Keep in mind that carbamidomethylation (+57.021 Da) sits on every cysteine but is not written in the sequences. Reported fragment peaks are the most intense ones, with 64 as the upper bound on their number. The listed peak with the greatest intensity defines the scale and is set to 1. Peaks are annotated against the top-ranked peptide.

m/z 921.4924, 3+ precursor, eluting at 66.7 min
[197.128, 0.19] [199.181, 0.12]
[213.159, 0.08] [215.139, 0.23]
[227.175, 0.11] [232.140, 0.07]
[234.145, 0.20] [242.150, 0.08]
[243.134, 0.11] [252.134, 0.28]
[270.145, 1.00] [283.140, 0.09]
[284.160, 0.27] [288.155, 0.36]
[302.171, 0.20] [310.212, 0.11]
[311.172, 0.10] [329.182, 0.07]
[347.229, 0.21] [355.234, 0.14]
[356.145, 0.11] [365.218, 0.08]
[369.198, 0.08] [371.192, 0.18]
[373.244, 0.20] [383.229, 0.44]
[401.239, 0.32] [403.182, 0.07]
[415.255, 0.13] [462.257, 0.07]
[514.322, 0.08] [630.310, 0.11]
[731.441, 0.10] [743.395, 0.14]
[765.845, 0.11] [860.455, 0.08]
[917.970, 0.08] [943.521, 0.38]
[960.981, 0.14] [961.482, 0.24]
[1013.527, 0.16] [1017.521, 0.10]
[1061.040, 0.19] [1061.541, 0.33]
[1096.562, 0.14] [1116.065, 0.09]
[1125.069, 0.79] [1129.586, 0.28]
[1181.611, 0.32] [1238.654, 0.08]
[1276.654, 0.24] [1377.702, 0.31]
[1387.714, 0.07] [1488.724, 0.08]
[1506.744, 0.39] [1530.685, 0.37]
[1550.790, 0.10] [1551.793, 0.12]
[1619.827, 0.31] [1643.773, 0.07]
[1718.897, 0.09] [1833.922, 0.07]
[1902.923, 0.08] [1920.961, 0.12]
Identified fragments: b3-H2O 270.145; y21²⁺ 1125.069; b4-H2O 383.229; y13 1506.744; y8 943.521; b3 288.155; y19²⁺ isotope 1061.541; b4 401.239; y22²⁺ 1181.611; y12 1377.702; y14 1619.827; y10 1129.586; internal-STL-H2O 284.160; y17²⁺ isotope 961.482; y11 1276.654; internal-TL 215.139; y3 347.229; a4 373.244; internal-STL 302.171; y2 234.145; internal-TL-H2O 197.128; y19²⁺ 1061.040; y20²⁺ 1096.562; y17²⁺ 960.981; internal-LIGA 355.234; internal-STLI 415.255; internal-LI-CO 199.181; y17 1920.961; internal-LI 227.175; internal-IE 243.134; y6 731.441; y18²⁺ 1017.521; y21-H2O²⁺ 1116.065; y15 1718.897; internal-IGA 242.150; b5 514.322; internal-VI 213.159; y13-H2O 1488.724; internal-SLSD 403.182; y4 462.257; internal-IGAS 329.182; y16 1833.922
Best match: VSTLIGASLSDVIETFGEPDRIDLSK
Confidence: 99%
PTMs: none
Molecular formula: C121H200N30O43
Monoisotopic mass: 2761.4386 Da
Mass error: +6.1 ppm
Matched intensity: 78%
Bond coverage: 19 of 25
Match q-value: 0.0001

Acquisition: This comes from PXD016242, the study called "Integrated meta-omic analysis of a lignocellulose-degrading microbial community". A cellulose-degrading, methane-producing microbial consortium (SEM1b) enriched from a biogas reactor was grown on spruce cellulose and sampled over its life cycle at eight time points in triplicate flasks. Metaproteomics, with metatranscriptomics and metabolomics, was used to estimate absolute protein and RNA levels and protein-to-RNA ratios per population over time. Sample details: organism: SEM1b microbial consortium (Ruminiclostridium thermocellum, Coprothermobacter proteolyticus, Methanothermobacter thermautotrophicus and others); material: cells from culture; medium: spruce cellulose medium; time: 23 h. Proteolytic enzyme: trypsin. Spectra were acquired by HCD fragmentation; the instrument was Q Exactive.